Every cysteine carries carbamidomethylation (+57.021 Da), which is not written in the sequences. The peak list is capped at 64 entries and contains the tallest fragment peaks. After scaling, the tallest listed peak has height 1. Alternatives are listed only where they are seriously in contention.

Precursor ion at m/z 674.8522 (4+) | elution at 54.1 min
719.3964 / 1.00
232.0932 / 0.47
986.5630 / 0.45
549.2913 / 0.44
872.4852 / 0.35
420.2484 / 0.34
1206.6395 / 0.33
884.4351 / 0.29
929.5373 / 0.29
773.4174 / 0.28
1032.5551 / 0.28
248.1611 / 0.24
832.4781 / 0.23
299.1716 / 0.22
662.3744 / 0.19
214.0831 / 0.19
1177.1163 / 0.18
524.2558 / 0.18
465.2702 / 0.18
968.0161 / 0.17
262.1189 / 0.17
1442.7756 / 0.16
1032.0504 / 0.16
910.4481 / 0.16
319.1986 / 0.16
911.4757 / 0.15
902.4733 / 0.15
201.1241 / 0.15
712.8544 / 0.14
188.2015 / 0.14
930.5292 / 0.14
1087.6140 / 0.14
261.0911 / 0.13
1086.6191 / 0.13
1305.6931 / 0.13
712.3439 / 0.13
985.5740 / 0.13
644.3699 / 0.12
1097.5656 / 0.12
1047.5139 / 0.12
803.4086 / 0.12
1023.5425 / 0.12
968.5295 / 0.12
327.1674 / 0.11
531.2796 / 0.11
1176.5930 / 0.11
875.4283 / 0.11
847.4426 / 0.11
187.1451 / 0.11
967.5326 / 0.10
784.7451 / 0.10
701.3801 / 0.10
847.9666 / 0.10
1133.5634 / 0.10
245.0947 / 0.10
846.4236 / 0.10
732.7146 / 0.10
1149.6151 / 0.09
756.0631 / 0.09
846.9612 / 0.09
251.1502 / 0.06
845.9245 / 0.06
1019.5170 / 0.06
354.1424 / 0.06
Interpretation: SGSISAMELQHLHVGYGPLGIETATK
Estimated confidence: 99%
Chemical formula: C118H190N32O38S
Precursor error: +5.8 ppm
Share of listed intensity explained: 65%
Bonds covered: 19 of 25
Protein match: Penta-EF hand domain-containing protein 1 (pefA, Q95YL5)
Protein's organism: Dictyostelium discoideum
Explained peaks: 201.12 = SI internal, 214.08 = b3-H2O, 232.09 = b3, 248.16 = y2, 251.15 = HL internal, 261.09 = ME internal, 319.20 = y3, 327.17 = b4-H2O, 420.25 = y4, 465.27 = y9++, 531.28 = y5-H2O, 549.29 = y5, 644.37 = y6-H2O, 662.37 = y6, 701.38 = y7-H2O, 719.40 = y7, 784.75 = y22+++, 832.48 = y8, 846.96 = y16++, 875.43 = b17-H2O++, 884.44 = b17++, 902.47 = y17-NH3++, 929.54 = y9, 967.53 = y18++, 968.53 = y10-H2O, 986.56 = y10, 1023.54 = y19-NH3++, 1032.05 = y19++, 1032.56 = y19++ iso1, 1097.57 = y20++, 1149.62 = y11, 1176.59 = y22++, 1206.64 = y12, 1305.69 = y13, 1442.78 = y14

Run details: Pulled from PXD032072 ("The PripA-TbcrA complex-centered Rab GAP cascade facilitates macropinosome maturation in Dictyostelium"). The sample derives from Dictyostelium discoideum. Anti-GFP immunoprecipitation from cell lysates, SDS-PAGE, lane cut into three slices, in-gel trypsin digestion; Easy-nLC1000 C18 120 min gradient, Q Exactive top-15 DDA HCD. Protease used: trypsin. Run on Q Exactive, fragmented with HCD.